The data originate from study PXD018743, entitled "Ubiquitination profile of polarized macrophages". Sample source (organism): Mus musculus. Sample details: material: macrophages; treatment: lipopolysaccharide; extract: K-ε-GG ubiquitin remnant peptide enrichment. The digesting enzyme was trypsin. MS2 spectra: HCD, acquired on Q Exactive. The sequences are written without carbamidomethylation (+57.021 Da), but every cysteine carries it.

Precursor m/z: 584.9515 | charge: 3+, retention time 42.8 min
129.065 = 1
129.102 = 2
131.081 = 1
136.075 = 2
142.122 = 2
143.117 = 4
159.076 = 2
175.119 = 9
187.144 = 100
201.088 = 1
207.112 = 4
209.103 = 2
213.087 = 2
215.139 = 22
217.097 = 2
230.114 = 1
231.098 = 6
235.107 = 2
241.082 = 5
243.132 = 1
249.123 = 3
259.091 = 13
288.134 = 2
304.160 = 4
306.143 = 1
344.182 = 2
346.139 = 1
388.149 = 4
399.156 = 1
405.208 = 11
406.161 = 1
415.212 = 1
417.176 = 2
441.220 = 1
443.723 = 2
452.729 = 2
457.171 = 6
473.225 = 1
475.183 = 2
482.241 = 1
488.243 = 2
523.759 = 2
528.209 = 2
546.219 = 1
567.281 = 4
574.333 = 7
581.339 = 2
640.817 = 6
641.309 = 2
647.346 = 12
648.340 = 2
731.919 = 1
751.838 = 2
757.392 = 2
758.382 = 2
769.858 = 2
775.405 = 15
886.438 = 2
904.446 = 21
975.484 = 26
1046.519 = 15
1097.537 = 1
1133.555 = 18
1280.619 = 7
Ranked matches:
* TLEEFSAAEQK(+114.04)TER [almost certain]
Mods: a diglycine remnant of ubiquitin on K11 | Molecular formula: C73H117N21O29 | Intensity explained: 87% | Bond coverage: 12 of 13 | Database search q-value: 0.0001 | Protein: Growth arrest and DNA damage-inducible protein GADD45 alpha (Gadd45a, P48316) | Position in protein: 2-15 | Protein's organism: Mus musculus | Neutral mass: 1751.833 Da
Peak labels:
m/z 187.14: a2
m/z 975.48: y7
m/z 215.14: b2
m/z 904.45: y6
m/z 1133.56: y9
m/z 1046.52: y8
m/z 775.41: y5
m/z 259.09: EE internal
m/z 647.35: y4
m/z 405.21: y3
m/z 175.12: y1
m/z 1280.62: y10
m/z 640.82: y10++
m/z 231.10: TE internal
m/z 241.08: EE-H2O internal
m/z 207.11: FS-CO internal
m/z 388.15: EEF-H2O internal
m/z 567.28: y9++
m/z 304.16: y2
m/z 443.72: y6-H2O++
m/z 344.18: b3
m/z 288.13: FSA-H2O internal
m/z 488.24: y7++
m/z 769.86: y12++
m/z 452.73: y6++
m/z 217.10: FS-H2O internal
m/z 159.08: SA internal
m/z 213.09: TE-H2O internal
m/z 757.39: y5-H2O
m/z 235.11: FS internal
m/z 886.44: y6-H2O
m/z 758.38: y5-NH3
m/z 523.76: y8++
m/z 201.09: AE internal
m/z 406.16: EEF internal
m/z 306.14: FSA internal
m/z 243.13: LE internal
m/z 230.11: SAA internal
m/z 473.23: b4
m/z 131.08: SA-CO internal